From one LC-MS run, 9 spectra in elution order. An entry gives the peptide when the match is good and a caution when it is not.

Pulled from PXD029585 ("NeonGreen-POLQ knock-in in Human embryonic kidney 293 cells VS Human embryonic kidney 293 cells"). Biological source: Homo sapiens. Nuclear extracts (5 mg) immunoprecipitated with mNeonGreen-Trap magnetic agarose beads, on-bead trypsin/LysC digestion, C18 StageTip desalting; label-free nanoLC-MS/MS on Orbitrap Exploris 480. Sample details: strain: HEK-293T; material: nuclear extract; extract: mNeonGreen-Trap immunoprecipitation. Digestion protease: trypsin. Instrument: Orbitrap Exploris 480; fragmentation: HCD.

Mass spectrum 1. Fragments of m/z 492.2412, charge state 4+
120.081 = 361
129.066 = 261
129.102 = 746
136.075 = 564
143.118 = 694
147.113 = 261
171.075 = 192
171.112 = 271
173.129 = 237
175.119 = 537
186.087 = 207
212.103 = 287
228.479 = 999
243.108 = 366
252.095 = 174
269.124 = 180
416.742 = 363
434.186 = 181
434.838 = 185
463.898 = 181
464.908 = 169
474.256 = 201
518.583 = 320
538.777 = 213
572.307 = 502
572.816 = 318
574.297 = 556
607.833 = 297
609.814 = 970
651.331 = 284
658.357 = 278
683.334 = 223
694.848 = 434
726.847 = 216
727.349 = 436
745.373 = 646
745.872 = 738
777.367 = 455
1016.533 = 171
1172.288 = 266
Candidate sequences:
1) GGQAVTSM[Oxidation]AAEDKERPFR (prob. 99%)
Matched intensity: 46%
Protein: Zinc finger protein 646 (ZNF646, O15015)
Order not fixed by the main ion series: G1-Q3, A4-V5, K13-F17
Annotated peaks: Imm-F 120.081; y1 175.119; b3 243.108; y6(2+) 416.742; y7(2+) 474.256; y13(3+) 518.583; y8(2+) 538.777; y9(2+) 574.297; y10(2+) 609.814; y11-CH4SO(2+) 651.331; y11(2+) 683.334; y12-CH4SO(2+) 694.848; y12(2+) 726.847; y13-CH4SO(2+) 745.373; y13-CH4SO(2+) iso1 745.872; y13(2+) 777.367

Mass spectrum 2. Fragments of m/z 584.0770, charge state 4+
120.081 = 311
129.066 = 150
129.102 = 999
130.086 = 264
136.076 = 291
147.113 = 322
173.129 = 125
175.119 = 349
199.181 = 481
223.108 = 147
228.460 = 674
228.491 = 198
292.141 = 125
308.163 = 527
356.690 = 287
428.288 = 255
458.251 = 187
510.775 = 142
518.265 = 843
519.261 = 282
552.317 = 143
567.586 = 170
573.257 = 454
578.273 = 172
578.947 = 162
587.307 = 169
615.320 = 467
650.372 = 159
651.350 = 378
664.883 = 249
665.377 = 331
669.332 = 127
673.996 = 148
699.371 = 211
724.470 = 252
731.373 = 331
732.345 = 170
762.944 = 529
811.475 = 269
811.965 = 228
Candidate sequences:
1) KEM[Oxidation]LPPPPVSSSSQKPAKPALK (prob. 90%)
Matched intensity: 44%
Protein: AF4/FMR2 family member 1 (AFF1, P51825)
Order not fixed by the main ion series: K1-L4, P8-V9, S10-K15, P16-K18, P19-L21
Annotated peaks: y1-H2O 129.102; y1-NH3 130.086; y1 147.113; b5(2+) 308.163; b6(2+) 356.690; y4 428.288; b4 518.265; b5 615.320; y13(2+) 664.883; y7 724.470; y15(2+) 762.944; y16(2+) 811.475

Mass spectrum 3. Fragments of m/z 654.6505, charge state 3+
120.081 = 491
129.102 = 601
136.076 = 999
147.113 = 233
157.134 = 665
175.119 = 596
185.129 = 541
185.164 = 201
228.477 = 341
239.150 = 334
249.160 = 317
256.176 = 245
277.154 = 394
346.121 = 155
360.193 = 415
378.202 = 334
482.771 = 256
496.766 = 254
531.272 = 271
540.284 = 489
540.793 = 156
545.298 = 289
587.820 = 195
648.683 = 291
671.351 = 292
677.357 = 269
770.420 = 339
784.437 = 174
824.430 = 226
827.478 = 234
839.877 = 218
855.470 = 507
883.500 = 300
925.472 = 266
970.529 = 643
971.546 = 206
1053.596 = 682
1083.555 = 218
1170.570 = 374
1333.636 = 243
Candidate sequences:
1) ALVNCQYSSATFSTGERK (prob. 99%)
Matched intensity: 37%
Protein: Exosome complex component RRP41 (EXOSC4, Q9NPD3)
Order not fixed by the main ion series: A1-L2, N4-Q6, S8-A10, S13-R17
Annotated peaks: Imm-F 120.081; y1-H2O 129.102; Imm-Y 136.076; y1 147.113; a2 157.134; b2 185.129; internal NCQ 346.121; y6 677.357; y7 824.430; y15(2+) 839.877; y8 925.472; y11 1170.570; y12 1333.636
Probable second peptide in the scan: DRLALSQAHSLVQAEAPR, 3+, precursor 654.69. Ions: y1 175.119; y6 671.351; b8 855.470; y8 883.500; y9 970.529

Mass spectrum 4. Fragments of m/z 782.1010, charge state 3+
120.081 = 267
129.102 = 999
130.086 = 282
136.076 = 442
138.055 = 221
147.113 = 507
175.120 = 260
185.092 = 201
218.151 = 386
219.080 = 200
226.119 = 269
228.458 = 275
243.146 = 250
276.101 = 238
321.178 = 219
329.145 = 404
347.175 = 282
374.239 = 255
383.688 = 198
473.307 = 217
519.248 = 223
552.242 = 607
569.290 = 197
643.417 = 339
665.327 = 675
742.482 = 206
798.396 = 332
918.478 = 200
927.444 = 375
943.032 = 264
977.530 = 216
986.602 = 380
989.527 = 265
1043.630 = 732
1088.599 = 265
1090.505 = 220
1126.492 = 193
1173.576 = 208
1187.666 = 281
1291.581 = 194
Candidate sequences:
1) GSTTINKEEVNKGPFVAVVGVAK (prob. 90%)
Matched intensity: 44%
Protein: MORC family CW-type zinc finger protein 4 (MORC4, Q8TE76)
Order not fixed by the main ion series: G1-I5, N6-N11, P14-F15, A17-V18, G20-V21
Annotated peaks: Imm-F 120.081; y1-H2O 129.102; y1-NH3 130.086; y1 147.113; y2 218.151; b4-H2O 329.145; y4 374.239; y5 473.307; y7 643.417; y8 742.482; y18(2+) 943.032; b19-NH3(2+) 977.530; y10 986.602; y11 1043.630; b11 1173.576

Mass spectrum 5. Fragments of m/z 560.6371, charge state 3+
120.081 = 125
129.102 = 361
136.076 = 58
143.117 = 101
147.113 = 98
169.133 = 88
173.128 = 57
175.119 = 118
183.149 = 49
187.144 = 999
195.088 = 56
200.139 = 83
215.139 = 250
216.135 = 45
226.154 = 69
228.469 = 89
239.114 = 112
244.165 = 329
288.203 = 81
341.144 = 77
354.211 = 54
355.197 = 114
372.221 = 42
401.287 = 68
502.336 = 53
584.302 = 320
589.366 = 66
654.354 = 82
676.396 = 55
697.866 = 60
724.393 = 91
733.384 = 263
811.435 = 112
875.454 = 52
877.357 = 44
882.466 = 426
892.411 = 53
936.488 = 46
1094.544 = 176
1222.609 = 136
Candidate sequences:
1) TLASPLREIDPDQPK (prob. 99%)
Matched intensity: 58%
Protein: Integrator complex subunit 6-like (INTS6L, Q5JSJ4)
Order not fixed by the main ion series: T1-L2, P5-D10, P11-D12
Annotated peaks: y1-H2O 129.102; y1 147.113; a2 187.144; b2 215.139; y2-H2O 226.154; y2 244.165; internal PDQ 341.144; y3-H2O 354.211; b4-H2O 355.197; y3 372.221; y5 584.302; y11(2+) 654.354; y12(2+) 697.866; internal PLREID 724.393; y13(2+) 733.384

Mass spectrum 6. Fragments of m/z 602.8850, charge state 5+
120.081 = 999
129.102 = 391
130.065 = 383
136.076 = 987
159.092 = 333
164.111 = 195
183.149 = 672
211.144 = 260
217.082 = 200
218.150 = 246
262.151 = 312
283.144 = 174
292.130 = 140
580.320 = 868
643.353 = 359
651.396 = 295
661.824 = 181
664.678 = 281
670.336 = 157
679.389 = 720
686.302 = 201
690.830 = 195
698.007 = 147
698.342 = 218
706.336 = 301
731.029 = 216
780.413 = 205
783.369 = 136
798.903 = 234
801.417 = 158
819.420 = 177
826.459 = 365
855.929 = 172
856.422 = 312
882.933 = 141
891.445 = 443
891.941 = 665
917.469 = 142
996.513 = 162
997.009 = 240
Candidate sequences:
1) QTSEEKPKDSEELEYFNHISIEDSR (prob. 60%)
2) something else (prob. 40%)
Annotated peaks: Imm-F 120.081; Imm-Y 136.076; y2 262.151; b6-NH3 686.302; y11(2+) 690.830; y6 706.336; y7-H2O 801.417; y7 819.420

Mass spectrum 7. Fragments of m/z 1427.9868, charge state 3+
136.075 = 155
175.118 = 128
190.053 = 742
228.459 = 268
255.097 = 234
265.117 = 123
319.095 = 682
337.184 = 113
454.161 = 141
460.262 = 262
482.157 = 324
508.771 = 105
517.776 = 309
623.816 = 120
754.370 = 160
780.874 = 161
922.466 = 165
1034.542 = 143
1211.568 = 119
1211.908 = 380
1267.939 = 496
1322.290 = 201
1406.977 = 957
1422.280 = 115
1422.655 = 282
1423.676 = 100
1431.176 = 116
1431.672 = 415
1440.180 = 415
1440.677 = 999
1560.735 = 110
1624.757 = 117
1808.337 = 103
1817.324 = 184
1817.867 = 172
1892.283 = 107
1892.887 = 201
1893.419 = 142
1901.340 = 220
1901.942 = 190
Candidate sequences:
1) [Acetyl]-M[Oxidation]EYPAPATVQAADGGAAGPYSSSELLEGQEPDGVRFDRER (prob. 60%)
2) something else (prob. 40%)
Annotated peaks: Imm-Y 136.075; y1 175.118; b1 190.053; b2-CH4SO 255.097; b2 319.095; internal PAPA 337.184; a3 454.161; y3 460.262; b3 482.157; y8-H2O(2+) 508.771; y8(2+) 517.776; y10(2+) 623.816; y13(2+) 780.874; y8 1034.542; y27-H2O(2+) 1431.176; y27-NH3(2+) 1431.672; y27(2+) 1440.180; y27(2+) iso1 1440.677; y13 1560.735; y35-NH3(2+) 1808.337

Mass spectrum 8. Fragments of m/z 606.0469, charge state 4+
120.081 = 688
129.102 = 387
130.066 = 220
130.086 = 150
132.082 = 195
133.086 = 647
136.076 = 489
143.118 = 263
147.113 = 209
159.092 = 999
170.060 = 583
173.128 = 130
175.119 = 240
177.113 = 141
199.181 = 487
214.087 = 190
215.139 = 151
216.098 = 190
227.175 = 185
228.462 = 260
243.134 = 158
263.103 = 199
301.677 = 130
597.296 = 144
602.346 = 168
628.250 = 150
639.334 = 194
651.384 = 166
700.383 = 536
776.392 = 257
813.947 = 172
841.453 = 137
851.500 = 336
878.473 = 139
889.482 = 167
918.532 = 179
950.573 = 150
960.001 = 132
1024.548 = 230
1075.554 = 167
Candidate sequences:
1) WGEYHPYSNVLWLHYLTDK (prob. 90%)
Matched intensity: 28%
Protein: Serine/threonine-protein kinase haspin (HASPIN, Q8TF76)
Order not fixed by the main ion series: W1-L11, Y15-D18
Annotated peaks: y1-H2O 129.102; y1-NH3 130.086; Imm-Y 136.076; y1 147.113; Imm-W 159.092; y5 639.334; y6 776.392; y7 889.482; y8 1075.554

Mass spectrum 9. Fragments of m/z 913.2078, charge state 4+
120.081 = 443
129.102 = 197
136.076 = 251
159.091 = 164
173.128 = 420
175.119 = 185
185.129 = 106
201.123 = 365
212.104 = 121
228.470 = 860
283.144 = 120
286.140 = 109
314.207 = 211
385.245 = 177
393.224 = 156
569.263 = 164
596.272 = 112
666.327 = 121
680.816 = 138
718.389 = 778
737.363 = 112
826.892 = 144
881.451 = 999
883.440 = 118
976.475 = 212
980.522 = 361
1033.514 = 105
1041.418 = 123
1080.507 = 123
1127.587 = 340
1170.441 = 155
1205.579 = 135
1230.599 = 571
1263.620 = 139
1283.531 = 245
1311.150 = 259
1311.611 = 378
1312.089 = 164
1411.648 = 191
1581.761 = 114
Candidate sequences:
1) SILALAFQANPNSEEIWLAAVKLESENDEYER (prob. 90%)
Matched intensity: 37%
Protein: Pre-mRNA-processing factor 6 (PRPF6, O94906)
Order not fixed by the main ion series: S1-I2, L5-N12, S13-I16, A20-V21, S25-D28, E29-E31
Annotated peaks: Imm-F 120.081; Imm-Y 136.076; Imm-W 159.091; a2 173.128; y1 175.119; b2 201.123; b3 314.207; b4 385.245; y4 596.272; y14(2+) 826.892; y15(2+) 883.440; y16(2+) 976.475; y8 1041.418; y9 1170.441; y20(2+) 1205.579; y10 1283.531; y11 1411.648; y13 1581.761
Probable second peptide in the scan: YFAGNLASGGAAGATSLCFVYPLDFAR, 3+, precursor 913.78. Ions: y3 393.224; b6 666.327; y6 718.389; b7 737.363; y7 881.451; y8 980.522; b12 1080.507; y9 1127.587; y10 1230.599